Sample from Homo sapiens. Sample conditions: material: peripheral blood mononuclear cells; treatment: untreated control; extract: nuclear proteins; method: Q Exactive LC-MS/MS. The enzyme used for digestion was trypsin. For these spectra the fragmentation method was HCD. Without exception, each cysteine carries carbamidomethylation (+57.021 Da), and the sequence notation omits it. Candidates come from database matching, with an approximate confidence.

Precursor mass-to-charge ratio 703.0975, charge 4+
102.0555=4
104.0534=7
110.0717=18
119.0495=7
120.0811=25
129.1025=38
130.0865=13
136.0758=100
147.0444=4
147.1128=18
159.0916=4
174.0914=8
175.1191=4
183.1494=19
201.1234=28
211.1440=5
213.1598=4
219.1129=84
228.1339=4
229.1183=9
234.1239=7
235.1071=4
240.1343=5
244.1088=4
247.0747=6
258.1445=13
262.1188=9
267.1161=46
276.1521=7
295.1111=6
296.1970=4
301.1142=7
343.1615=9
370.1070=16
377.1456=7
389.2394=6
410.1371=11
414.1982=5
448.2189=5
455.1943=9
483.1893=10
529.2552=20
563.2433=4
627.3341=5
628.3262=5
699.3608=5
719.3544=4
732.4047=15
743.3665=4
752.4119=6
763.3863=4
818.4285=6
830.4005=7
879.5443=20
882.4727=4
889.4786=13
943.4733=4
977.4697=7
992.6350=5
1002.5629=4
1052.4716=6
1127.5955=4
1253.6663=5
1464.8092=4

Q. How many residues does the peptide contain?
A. Length: 24 residues.

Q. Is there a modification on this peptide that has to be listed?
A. The answer is no.

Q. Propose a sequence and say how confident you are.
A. YMDINFDFKGDPIGGHIHSYLLEK
Confidence in the match: 0.99
Next best: none found

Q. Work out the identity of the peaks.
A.
147.1128 → y1
276.1521 → y2
389.2394 → y3
752.4119 → y6
889.4786 → y7
1002.5629 → y8
1253.6663 → y11
627.3341 → y11(2+)
732.4047 → y13(2+)
818.4285 → y15(2+)
882.4727 → y16(2+)
295.1111 → b2
410.1371 → b3
129.1025 → y1-18
130.0865 → y1-17
258.1445 → y2-18
267.1161 → a2
183.1494 → int. PI-28
201.1234 → int. DI-28
211.1440 → int. PI
228.1339 → int. IN
229.1183 → int. DI
234.1239 → int. NF-28
247.0747 → int. MD
262.1188 → int. NF
343.1615 → int. DIN
377.1456 → int. NFD
448.2189 → int. DFKG
102.0555 → Imm-E
104.0534 → Imm-M
110.0717 → Imm-H
120.0811 → Imm-F
136.0758 → Imm-Y

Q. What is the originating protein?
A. Unconventional myosin-Ig (MYO1G, B0I1T2), residues 165 to 188.

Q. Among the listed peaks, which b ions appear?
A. b2 and b3.

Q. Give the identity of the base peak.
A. That's Imm-Y at m/z 136.0758, in other words the immonium ion of tyrosine.

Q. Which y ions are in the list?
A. y1, y2, y3, y6, y7, y8, y11, y13, y15 and y16.